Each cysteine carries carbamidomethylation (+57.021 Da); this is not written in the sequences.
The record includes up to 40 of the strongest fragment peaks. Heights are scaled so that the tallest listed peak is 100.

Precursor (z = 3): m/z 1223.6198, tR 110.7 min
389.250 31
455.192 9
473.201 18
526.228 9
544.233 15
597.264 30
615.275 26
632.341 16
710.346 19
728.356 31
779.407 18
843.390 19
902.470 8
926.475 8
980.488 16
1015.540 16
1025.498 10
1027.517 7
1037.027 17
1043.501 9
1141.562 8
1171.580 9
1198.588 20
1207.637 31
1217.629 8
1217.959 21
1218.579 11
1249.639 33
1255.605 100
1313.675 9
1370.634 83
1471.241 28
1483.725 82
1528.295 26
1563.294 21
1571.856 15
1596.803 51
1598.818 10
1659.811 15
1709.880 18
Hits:
  AGAGTDAAIDSLKPYLDKGDIIIDGGNTFFQDTIR | 99%
Mods: none; Molecular formula: C162H254N42O55; Theoretical neutral mass: 3667.8370 Da; Error: +0.2 ppm; Backbone bonds with an ion: 20 of 34; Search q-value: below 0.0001; Protein: 6-phosphogluconate dehydrogenase, decarboxylating (gnd, P00350); Measured neutral mass: 3667.838 Da; Residues whose order the peaks leave open: A1-D6, S11-L12, P14-D17, K18-D20, Q31-D32, T33-R35
Fragment annotation:
389.250  y3
455.192  b6-H2O
473.201  b6
526.228  b7-H2O
544.233  b7
597.264  b8-H2O
615.275  b8
632.341  y5
710.346  b9-H2O
728.356  b9
779.407  y6
843.390  b10
926.475  y7
980.488  b20^2
1025.498  b12-H2O
1027.517  y8
1037.027  b21^2
1043.501  b12
1141.562  y9
1171.580  b13
1198.588  y10
1207.637  b24^2
1217.629  p-H2O^3
1217.959  p-NH3^3
1249.639  y22^2
1255.605  y11
1313.675  y23^2
1370.634  y12
1471.241  y26^2
1483.725  y13
1563.294  y28^2
1596.803  y14
1598.818  y29^2
1659.811  b17
1709.880  y15

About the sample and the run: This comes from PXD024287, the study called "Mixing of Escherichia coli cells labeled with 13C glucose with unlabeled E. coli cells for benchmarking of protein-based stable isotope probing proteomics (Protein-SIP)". Organism: Escherichia coli. Benchmark for protein-based stable isotope probing (Protein-SIP) algorithms. Escherichia coli was grown to near-complete labeling on M9 glucose in which 1% or 10% of the glucose was single-carbon (13C2) or fully labeled (13C1-6) 13C glucose, in triplicate cultures. Labeled cells were then mixed with unlabeled cells at fixed ratios (50% to 99% unlabeled) to test quantification of partial labeling. Experimental condition: strain: K-12; material: cell pellet; medium: M9 minimal medium with glucose. Digest: trypsin. MS/MS on Q Exactive Plus, fragmentation by HCD.